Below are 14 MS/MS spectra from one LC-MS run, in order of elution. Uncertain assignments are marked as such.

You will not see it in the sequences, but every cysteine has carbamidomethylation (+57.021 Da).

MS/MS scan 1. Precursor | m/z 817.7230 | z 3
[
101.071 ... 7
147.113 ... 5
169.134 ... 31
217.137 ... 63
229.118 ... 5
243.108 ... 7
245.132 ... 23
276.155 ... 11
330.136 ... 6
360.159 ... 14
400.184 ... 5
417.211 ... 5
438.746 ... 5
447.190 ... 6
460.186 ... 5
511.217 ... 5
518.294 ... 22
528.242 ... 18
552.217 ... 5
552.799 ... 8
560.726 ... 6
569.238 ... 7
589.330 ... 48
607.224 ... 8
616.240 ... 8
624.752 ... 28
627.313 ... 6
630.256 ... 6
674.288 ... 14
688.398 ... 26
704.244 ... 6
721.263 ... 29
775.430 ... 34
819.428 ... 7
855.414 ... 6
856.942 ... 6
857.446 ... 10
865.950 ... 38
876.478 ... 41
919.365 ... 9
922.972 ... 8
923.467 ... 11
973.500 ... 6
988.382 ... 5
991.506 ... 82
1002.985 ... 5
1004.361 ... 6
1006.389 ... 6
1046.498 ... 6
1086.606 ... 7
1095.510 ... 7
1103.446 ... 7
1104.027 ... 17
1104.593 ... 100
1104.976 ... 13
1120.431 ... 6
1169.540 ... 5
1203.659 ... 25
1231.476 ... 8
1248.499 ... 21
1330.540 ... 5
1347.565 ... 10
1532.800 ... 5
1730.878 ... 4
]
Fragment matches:
1532.80  y14
1730.88  y16
865.95  y16^2
922.97  y17^2
1002.99  y18^2
1046.50  y19^2
1104.03  y20^2
1169.54  y21^2
245.13  b2
360.16  b3
447.19  b4
607.22  b5
721.26  b6
919.37  b8
1006.39  b9
1120.43  b10
973.50  y9-NH3
1086.61  y10-NH3
856.94  y16-H2O^2
857.45  y16-NH3^2
1095.51  y20-NH3^2
704.24  b6-NH3
988.38  b9-H2O
1231.48  b11-H2O
1330.54  b12-H2O
217.14  a2
923.47  y17^2 M+1
Top hit: IMDSCNPTSNQ[+0.9840]VLDTSVAKEKL (low); else IMDSCNPTSN[+0.9840]QVLDTSVAKEKL (very low)

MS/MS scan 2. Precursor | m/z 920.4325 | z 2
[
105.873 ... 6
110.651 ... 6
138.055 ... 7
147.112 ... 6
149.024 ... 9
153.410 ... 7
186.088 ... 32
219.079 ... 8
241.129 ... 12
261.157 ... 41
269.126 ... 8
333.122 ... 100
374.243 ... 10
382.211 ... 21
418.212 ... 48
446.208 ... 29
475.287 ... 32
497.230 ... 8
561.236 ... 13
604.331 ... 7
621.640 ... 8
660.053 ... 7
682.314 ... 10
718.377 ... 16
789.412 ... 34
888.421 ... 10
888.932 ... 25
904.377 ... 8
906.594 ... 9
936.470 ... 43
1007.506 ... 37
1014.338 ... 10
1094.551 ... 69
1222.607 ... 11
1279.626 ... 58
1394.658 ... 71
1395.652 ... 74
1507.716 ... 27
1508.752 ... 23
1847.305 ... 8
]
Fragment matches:
147.11  y1
261.16  y2
374.24  y3
475.29  y4
604.33  y5
718.38  y6
789.41  y7
936.47  y8
1007.51  y9
1094.55  y10
1222.61  y11
1279.63  y12
1394.66  y13
1507.72  y14
186.09  b3
333.12  b4
446.21  b5
561.24  b6
904.38  b10
269.13  b4-CH4SO
382.21  b5-CH4SO
682.31  b8-CH4SO
418.21  a5
219.08  AM[+15.9949] internal
1395.65  y13 M+1
Top hit: GGAM[+15.9949]IDGQSAFANETLNK (very high)
Molecular formula: C76H122N22O29S | Cleavages seen: 15 of 17

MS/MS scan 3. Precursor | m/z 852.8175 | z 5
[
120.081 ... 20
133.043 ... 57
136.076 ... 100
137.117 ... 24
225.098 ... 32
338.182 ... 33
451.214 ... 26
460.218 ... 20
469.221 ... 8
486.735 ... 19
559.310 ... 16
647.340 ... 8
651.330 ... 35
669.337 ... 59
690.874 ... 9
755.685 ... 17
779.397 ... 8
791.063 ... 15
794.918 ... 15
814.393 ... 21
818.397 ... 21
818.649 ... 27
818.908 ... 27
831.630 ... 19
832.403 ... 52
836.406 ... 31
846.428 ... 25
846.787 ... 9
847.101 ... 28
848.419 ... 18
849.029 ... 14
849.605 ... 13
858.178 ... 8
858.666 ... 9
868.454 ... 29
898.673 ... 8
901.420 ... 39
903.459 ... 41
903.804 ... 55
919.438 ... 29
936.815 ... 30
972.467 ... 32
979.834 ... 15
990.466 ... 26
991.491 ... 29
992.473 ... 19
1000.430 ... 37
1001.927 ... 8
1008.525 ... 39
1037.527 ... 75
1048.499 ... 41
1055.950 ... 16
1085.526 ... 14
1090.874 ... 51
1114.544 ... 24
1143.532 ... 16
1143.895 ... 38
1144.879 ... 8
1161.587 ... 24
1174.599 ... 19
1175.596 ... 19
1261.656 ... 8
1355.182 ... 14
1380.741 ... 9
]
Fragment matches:
1161.59  y10
225.10  b2
338.18  b3
469.22  b4
669.34  b6
832.40  b7
919.44  b8
460.22  b8^2
990.47  b9
451.21  b4-H2O
651.33  b6-H2O
814.39  b7-H2O
901.42  b8-H2O
972.47  b9-H2O
486.74  b9-H2O^2
849.03  parent-H2O^5
120.08  imm. F
133.04  imm. C(cam)
136.08  imm. Y
Top hit: SHLMSLYSACSSEVPHGPVDQKFQSIVIGCALEDQKKI selected as M+1 (very low); else SHLMSLYSACSSEVPHGPVDQ[+0.9840]KFQSIVIGCALEDQKKI (very low); else SHLMSLYSACSSEVPHGPVDQKFQ[+0.9840]SIVIGCALEDQKKI (very low)

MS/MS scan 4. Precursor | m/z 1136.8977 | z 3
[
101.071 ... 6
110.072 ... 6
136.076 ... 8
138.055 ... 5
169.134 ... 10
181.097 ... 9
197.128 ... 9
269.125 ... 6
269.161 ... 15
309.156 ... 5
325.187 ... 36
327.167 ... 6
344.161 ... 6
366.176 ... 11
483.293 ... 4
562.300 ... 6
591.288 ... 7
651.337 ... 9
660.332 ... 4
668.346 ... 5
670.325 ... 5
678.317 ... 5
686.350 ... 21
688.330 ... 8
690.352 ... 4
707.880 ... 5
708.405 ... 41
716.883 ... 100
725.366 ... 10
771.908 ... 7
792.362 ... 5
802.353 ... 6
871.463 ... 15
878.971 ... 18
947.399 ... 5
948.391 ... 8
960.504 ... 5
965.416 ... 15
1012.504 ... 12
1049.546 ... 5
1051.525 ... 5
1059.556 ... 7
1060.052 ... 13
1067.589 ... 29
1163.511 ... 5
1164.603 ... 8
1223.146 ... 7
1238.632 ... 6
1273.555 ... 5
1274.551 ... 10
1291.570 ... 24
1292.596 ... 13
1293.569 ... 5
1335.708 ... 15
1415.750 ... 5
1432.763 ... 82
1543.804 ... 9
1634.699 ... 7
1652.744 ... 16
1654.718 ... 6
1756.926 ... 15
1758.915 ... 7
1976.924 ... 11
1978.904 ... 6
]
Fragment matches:
708.41  y6
1067.59  y9
1335.71  y12
1432.76  y13
716.88  y13^2
1756.93  y16
878.97  y16^2
1059.56  y19^2
965.42  b8
1291.57  b11
1652.74  b14
1976.92  b17
1415.75  y13-NH3
707.88  y13-H2O^2
1543.80  y28-H2O^2
947.40  b8-H2O
948.39  b8-NH3
1273.56  b11-H2O
1274.55  b11-NH3
169.13  PV-CO internal
197.13  PV internal
269.13  PGN internal
309.16  PTQ-H2O internal
325.19  PVQ internal
327.17  PTQ internal
366.18  PPGN internal
562.30  PPGNPV internal
686.35  PTYPVQ internal
688.33  PTQPTY internal
101.07  imm. Q
110.07  imm. H
136.08  imm. Y
1060.05  y19^2 M+1
Top hit: [+43.0058]-M[+15.9949]NSKGQYPTQPTYPVQPPGNPVYPQTLHLP (low)

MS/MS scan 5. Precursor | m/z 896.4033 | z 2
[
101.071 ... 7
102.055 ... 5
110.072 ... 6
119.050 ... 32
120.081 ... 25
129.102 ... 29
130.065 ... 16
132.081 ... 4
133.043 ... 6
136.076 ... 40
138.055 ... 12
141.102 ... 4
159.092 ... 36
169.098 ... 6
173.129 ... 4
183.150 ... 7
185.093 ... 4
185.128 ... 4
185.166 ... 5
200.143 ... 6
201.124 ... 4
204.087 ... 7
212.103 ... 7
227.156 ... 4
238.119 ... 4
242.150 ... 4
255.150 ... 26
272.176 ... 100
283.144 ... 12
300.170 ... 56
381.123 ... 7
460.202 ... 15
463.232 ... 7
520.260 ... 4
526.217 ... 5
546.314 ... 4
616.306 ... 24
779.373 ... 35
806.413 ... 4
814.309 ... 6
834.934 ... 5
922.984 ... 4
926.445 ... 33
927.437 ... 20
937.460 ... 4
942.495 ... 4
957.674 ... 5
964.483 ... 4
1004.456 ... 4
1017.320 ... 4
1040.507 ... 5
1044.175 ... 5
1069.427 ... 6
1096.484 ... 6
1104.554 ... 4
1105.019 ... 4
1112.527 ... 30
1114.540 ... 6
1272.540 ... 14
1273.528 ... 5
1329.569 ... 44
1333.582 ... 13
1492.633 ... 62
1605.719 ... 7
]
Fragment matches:
460.20  y4
616.31  y5
779.37  y6
926.45  y7
1112.53  y8
1272.54  y9
1329.57  y10
1492.63  y11
1605.72  y12
300.17  b2
463.23  b3
520.26  b4
102.06  y1-H2O
272.18  a2
212.10  PN internal
381.12  YGC internal
120.08  imm. F
133.04  imm. C(cam)
136.08  imm. Y
159.09  imm. W
Top hit: WLYGCWFYRPNET (very high)
Molecular formula: C86H110N20O21S | Cleavages seen: 9 of 12

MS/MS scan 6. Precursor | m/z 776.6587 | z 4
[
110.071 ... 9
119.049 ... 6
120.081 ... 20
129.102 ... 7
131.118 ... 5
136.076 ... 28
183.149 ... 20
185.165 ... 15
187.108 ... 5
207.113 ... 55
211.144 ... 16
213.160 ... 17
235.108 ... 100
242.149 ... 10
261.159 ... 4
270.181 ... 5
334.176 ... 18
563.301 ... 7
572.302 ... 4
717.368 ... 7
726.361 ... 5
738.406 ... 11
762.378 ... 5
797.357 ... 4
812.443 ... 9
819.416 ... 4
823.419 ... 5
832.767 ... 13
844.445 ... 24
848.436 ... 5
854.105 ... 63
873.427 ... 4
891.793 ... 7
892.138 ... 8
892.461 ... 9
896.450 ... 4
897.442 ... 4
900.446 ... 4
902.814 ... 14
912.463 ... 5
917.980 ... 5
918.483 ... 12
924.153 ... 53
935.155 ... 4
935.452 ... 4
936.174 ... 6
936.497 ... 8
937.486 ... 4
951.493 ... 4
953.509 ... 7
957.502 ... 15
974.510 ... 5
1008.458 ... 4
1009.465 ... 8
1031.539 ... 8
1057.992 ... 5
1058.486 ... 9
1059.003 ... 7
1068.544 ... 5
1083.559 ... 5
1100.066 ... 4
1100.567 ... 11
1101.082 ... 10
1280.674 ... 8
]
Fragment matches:
738.41  y13^2
844.45  y15^2
563.30  y15^3
917.98  y16^2
974.51  y17^2
1031.54  y18^2
1100.07  y19^2
1280.67  y22^2
854.11  y22^3
891.79  y23^3
924.15  y24^3
235.11  b2
334.18  b3
812.44  y15-CH4SO^2
1009.47  b18-NH3^2
207.11  a2
183.15  PL-CO internal
185.17  LV-CO internal
211.14  PL internal
213.16  LV internal
242.15  QL internal
261.16  LF internal
726.36  PTYHNL internal
110.07  imm. H
120.08  imm. F
136.08  imm. Y
1100.57  y19^2 M+1
Top hit: AYVPLPTYHNLFPDSM[+15.9949]TATQLLVPSRR (high)
Molecular formula: C141H219N37O40S | Cleavages seen: 10 of 26

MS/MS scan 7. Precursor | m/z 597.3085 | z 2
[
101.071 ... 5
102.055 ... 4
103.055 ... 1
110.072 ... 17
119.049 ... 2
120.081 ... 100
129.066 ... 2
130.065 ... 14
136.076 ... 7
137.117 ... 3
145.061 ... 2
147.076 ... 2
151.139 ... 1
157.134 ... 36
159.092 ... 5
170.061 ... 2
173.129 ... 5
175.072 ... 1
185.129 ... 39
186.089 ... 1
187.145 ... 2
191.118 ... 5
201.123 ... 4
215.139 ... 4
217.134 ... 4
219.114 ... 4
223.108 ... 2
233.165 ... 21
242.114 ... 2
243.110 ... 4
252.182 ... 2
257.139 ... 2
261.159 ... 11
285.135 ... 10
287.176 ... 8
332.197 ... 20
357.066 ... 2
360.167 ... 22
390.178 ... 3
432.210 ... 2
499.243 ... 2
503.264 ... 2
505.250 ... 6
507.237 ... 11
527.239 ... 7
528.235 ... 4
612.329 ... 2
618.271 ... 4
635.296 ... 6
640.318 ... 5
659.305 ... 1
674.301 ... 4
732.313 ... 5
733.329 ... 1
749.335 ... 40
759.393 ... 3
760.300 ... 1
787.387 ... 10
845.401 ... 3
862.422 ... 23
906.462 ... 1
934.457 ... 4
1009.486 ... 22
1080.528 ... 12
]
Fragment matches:
223.11  y2
360.17  y3
507.24  y4
635.30  y5
749.34  y6
862.42  y7
1009.49  y8
505.25  y8^2
1080.53  y9
185.13  b2
332.20  b3
618.27  y5-NH3
732.31  y6-NH3
845.40  y7-NH3
157.13  a2
191.12  AF-CO internal
219.11  AF internal
233.17  FL-CO internal
243.11  NQ internal
257.14  FH-CO internal
261.16  FL internal
285.14  FH internal
390.18  NQF internal
503.26  FLNQ internal
527.24  NQFH internal
101.07  imm. Q
110.07  imm. H
120.08  imm. F
Top hit: LAFLNQFHFG (very high)
Molecular formula: C59H80N14O13 | Cleavages seen: 8 of 9

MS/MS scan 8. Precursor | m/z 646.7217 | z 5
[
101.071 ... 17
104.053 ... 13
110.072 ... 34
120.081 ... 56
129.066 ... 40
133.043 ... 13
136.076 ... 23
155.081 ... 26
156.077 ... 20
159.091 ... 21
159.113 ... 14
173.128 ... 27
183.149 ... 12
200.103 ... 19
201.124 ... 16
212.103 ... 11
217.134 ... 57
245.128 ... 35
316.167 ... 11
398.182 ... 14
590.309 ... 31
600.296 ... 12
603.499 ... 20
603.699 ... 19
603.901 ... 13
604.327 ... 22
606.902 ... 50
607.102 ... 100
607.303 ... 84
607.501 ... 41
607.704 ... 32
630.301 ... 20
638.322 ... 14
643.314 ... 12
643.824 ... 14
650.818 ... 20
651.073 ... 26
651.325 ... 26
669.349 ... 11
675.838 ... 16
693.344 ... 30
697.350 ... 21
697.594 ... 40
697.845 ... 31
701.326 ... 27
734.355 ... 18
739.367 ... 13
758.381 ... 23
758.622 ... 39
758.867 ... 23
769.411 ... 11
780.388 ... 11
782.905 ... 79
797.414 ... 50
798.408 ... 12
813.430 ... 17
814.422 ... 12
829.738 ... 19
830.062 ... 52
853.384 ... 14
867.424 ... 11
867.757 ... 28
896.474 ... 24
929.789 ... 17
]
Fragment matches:
156.08  y1
693.34  y6
853.38  y7
701.33  y18^3
829.74  y22^3
867.42  y23^3
606.90  y27^5
129.07  b2
200.10  b3
896.47  b10-H2O
101.07  a2
643.31  parent-NH3^5
110.07  imm. H
120.08  imm. F
133.04  imm. C(cam)
607.10  y27^5 M+1
607.30  y27^5 M+2
607.50  y27^5 M+3
867.76  y23^3 M+1
Top hit: AGAPFSVIGNTISHITHQNGFQVCPHFVGH (high)
Molecular formula: C145H213N43O40S | Cleavages seen: 8 of 29

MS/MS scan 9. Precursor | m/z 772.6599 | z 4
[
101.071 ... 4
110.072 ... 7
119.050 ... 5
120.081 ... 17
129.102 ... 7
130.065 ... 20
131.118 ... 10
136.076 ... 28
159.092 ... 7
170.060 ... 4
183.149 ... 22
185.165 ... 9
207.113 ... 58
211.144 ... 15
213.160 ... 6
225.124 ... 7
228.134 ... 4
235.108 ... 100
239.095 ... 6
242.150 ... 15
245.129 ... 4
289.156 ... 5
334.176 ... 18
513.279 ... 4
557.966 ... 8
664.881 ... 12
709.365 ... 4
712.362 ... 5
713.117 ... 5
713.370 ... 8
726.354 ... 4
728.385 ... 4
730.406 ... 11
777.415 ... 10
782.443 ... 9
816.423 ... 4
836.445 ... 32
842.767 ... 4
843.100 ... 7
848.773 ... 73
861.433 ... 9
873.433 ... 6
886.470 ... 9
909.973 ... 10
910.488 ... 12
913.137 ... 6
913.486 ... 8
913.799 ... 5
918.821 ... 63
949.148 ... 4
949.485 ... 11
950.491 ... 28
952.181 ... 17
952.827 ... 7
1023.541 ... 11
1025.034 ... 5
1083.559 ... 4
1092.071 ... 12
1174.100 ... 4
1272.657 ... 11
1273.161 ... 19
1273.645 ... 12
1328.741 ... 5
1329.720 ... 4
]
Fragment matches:
730.41  y13^2
836.45  y15^2
557.97  y15^3
909.97  y16^2
1023.54  y18^2
1092.07  y19^2
728.39  y19^3
816.42  y21^3
1272.66  y22^2
848.77  y22^3
886.47  y23^3
918.82  y24^3
235.11  b2
334.18  b3
1083.56  y19-NH3^2
207.11  a2
183.15  PL-CO internal
185.17  LV-CO internal
211.14  PL internal
213.16  LV internal
228.13  NL internal
242.15  QL internal
245.13  FP internal
709.37  PLPTYH internal
726.35  PTYHNL internal
101.07  imm. Q
110.07  imm. H
120.08  imm. F
136.08  imm. Y
1273.16  y22^2 M+1
Top hit: AYVPLPTYHNLFPDSMTATQLLVPSRR (high)
Molecular formula: C141H219N37O39S | Cleavages seen: 10 of 26

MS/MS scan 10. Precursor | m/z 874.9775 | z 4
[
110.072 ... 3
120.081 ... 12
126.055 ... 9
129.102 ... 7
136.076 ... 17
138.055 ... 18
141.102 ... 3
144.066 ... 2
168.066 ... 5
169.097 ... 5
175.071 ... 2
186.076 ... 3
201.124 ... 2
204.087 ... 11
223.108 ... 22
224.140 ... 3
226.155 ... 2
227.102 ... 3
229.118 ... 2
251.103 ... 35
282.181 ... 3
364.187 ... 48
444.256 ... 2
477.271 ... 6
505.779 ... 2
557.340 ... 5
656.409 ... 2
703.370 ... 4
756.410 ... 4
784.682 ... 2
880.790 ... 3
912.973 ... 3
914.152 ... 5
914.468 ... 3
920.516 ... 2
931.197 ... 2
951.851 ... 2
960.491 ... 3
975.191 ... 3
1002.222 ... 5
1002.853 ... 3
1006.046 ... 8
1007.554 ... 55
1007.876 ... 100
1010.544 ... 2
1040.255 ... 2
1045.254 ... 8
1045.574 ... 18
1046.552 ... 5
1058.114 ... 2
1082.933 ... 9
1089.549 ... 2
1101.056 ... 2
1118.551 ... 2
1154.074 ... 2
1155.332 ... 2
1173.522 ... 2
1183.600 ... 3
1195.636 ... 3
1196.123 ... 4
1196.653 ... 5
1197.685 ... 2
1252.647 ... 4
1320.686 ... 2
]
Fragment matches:
444.26  y4
557.34  y5
656.41  y6
1006.05  y18^2
1195.64  y21^2
1320.69  y23^2
880.79  y23^3
975.19  y26^3
1007.55  y27^3
1045.25  y28^3
1082.93  y29^3
251.10  b2
364.19  b3
477.27  b4
223.11  a2
141.10  PA-CO internal
169.10  PA internal
282.18  LPA internal
110.07  imm. H
120.08  imm. F
136.08  imm. Y
Top hit: SYLLPAIVHINHQPFLERGDGPICLVLAPTR (high)
Molecular formula: C160H254N44O42S | Cleavages seen: 10 of 30

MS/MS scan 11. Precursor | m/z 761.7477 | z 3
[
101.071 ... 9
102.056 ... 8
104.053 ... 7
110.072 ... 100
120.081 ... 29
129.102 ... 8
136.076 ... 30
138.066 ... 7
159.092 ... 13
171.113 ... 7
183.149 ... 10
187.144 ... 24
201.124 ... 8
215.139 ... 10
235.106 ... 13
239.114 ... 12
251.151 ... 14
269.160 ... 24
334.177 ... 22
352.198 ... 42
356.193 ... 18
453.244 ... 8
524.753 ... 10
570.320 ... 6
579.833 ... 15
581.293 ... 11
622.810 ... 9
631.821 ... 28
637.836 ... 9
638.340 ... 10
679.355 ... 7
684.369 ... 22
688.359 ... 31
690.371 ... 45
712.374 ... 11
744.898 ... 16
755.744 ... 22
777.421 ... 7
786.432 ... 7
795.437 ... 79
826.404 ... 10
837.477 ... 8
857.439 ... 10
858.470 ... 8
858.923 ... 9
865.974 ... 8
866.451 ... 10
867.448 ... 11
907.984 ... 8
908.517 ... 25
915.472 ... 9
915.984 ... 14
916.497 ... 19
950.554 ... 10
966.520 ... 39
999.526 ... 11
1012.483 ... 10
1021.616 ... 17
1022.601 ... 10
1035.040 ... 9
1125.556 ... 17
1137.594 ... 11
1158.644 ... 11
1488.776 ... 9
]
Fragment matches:
269.16  y2
356.19  y3
570.32  y5
795.44  y7
908.52  y8
1021.62  y9
1158.64  y10
579.83  y10^2
786.43  y13^2
915.98  y16^2
966.52  y17^2
1035.04  y18^2
690.37  y18^3
215.14  b2
352.20  b3
453.24  b4
712.37  b7
826.40  b8
1012.48  b9
1125.56  b10
631.82  b11^2
688.36  b12^2
1488.78  b13
744.90  b13^2
907.98  b16^2
251.15  y2-H2O
777.42  y7-H2O
622.81  b11-H2O^2
679.36  b12-H2O^2
999.53  b18-NH3^2
187.14  a2
684.37  a7
755.74  parent-H2O^3
201.12  LS internal
239.11  HT internal
101.07  imm. Q
110.07  imm. H
159.09  imm. W
Top hit: TLHTTASNWLHLIPQTLSHL (very high)
Molecular formula: C104H163N29O29 | Cleavages seen: 14 of 19

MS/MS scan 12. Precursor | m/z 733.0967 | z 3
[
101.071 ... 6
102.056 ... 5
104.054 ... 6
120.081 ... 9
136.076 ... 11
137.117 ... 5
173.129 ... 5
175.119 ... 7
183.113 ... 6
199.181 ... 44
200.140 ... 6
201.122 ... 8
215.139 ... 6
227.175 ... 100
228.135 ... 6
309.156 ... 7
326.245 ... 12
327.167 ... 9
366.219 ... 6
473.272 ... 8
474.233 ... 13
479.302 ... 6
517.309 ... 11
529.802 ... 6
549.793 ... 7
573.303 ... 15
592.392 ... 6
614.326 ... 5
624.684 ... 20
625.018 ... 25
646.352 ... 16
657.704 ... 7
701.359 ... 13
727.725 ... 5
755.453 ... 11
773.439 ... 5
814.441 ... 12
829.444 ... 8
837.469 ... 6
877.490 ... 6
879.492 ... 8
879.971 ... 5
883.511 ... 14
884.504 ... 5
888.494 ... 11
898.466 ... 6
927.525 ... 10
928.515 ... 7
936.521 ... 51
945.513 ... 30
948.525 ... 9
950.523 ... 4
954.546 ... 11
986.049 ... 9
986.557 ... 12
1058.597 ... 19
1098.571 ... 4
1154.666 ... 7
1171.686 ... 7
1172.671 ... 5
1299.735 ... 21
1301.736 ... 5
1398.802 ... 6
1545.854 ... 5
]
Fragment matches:
888.49  y8
945.51  y9
1058.60  y10
529.80  y10^2
1171.69  y11
1299.74  y13
1398.80  y14
1545.85  y15
773.44  y15^2
837.47  y16^2
936.52  y18^2
624.68  y18^3
986.05  y19^2
657.70  y19^3
227.18  b2
326.25  b3
614.33  y6-NH3
1154.67  y11-NH3
879.49  y17-NH3^2
927.53  y18-H2O^2
199.18  a2
215.14  TI internal
228.14  VGA internal
309.16  PTQ-H2O internal
327.17  PTQ internal
474.23  PTQF internal
573.30  PTQFV internal
101.07  imm. Q
102.06  imm. E
120.08  imm. F
625.02  y18^3 M+1
986.56  y19^2 M+1
Top hit: LLVPTQFVGAIIGKEGATIRN (very high)
Molecular formula: C100H169N27O28 | Cleavages seen: 10 of 20

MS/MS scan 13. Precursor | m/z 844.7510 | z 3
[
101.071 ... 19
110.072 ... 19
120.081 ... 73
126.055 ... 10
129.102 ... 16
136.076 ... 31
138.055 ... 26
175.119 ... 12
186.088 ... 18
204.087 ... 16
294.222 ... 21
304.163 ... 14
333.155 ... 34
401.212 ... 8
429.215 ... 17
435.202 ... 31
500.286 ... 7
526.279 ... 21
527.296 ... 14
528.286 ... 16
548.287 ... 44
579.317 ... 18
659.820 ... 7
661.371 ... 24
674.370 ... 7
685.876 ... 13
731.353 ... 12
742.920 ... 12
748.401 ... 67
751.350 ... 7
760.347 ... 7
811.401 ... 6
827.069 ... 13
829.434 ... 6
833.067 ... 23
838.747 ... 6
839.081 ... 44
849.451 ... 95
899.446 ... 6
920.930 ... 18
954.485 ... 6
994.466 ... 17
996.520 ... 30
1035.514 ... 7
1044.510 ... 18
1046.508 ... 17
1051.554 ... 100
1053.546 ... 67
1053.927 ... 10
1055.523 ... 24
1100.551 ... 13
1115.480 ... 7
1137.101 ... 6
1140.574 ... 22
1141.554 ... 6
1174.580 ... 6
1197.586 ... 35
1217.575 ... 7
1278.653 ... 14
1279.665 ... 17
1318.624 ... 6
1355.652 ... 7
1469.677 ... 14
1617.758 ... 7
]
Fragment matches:
175.12  y1
304.16  y2
435.20  y3
548.29  y4
661.37  y5
748.40  y6
849.45  y7
996.52  y8
1053.55  y9
1140.57  y10
1197.59  y11
1355.65  y13
920.93  y18^2
994.47  y19^2
1100.55  y21^2
186.09  b2
333.16  b3
829.43  b7
1035.51  y9-H2O
429.22  b4-NH3
527.30  b5-H2O
528.29  b5-NH3
674.37  b6-H2O
899.45  b8-NH3
1046.51  b9-NH3
1217.58  b12-NH3
1318.62  b13-NH3
659.82  b13-NH3^2
731.35  b15-H2O^2
760.35  b16-NH3^2
101.07  a1
838.75  parent-H2O^3
839.08  parent-NH3^3
110.07  imm. H
120.08  imm. F
Top hit: QGFLVFHSFGGGTGSGFTSLLMER (very high)
Molecular formula: C115H170N30O33S | Cleavages seen: 17 of 23

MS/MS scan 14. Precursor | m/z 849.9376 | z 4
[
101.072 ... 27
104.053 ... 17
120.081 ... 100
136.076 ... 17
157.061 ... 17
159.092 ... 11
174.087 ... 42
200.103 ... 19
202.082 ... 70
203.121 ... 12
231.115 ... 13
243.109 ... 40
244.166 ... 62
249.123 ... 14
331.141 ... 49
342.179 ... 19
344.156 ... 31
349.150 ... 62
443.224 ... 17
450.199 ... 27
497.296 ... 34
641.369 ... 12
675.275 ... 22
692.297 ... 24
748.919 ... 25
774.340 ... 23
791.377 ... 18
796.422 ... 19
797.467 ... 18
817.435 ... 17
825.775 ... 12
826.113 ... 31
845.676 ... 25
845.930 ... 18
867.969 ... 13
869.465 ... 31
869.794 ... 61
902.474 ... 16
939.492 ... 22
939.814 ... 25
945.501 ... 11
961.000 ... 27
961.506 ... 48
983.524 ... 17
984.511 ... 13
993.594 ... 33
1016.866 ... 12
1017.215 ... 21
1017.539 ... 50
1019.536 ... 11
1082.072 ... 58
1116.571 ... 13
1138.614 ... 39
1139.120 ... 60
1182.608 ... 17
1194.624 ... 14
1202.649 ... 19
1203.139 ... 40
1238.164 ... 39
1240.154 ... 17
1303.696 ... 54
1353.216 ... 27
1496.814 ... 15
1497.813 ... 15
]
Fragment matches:
244.17  y2
641.37  y5
797.47  y7
993.59  y9
497.30  y9^2
1496.81  y13
748.92  y13^2
817.44  y14^2
867.97  y15^2
961.00  y16^2
1017.54  y17^2
1082.07  y18^2
1138.61  y19^2
1202.65  y20^2
1238.16  y21^2
825.78  y21^3
1303.70  y22^2
869.47  y22^3
1353.22  y23^2
902.47  y23^3
1016.87  y26^3
202.08  b2
349.15  b3
450.20  b4
692.30  b6
791.38  b7
331.14  b3-H2O
675.28  b6-NH3
774.34  b7-NH3
174.09  a2
845.68  parent-NH3^4
200.10  AQ internal
203.12  VM-CO internal
231.12  VM internal
243.11  NQ internal
249.12  FT internal
342.18  NQV internal
344.16  TNQ internal
443.22  TNQV internal
101.07  imm. Q
104.05  imm. M
120.08  imm. F
136.08  imm. Y
159.09  imm. W
826.11  y21^3 M+1
845.93  parent-NH3^4 M+1
869.79  y22^3 M+1
961.51  y16^2 M+1
1139.12  y19^2 M+1
1497.81  y13 M+1
Top hit: NSFTNQVMAQIELWTHPDKYPVGVHFLPK (very high)
Molecular formula: C158H234N40O42S | Cleavages seen: 18 of 28

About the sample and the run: Species of origin: Homo sapiens. Sample details: strain: Jurkat; extract: K-GG peptide immunoprecipitation; method: SILAC triple labelling (light/medium/heavy), basic reversed-phase fractionation; fraction: basic reversed-phase fraction 4. Fragmentation type: HCD.